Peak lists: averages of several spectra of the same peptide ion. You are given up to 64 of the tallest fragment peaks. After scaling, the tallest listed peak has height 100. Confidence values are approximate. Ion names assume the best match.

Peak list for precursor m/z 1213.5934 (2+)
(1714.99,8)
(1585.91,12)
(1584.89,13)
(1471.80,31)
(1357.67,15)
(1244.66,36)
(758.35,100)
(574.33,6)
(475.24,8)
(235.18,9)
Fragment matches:
758.35  y7
1244.66  y11
1357.67  y12
1471.80  y13
1584.89  y14
235.18  a2
1585.91  y14 isotope
Peptide: VYSSYLELNLEEVEPC[Carbamidomethyl]LSGPK - 90%
Chemical formula: C108H168N24O37S
Calculated mass: 2425.1723 Da
Matched intensity: 91%
Cleavages seen: 5 of 20

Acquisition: Sample from Zea mays. Fragmentation technique: HCD. Low-resolution MS/MS; allow 0.5 m/z on fragment masses.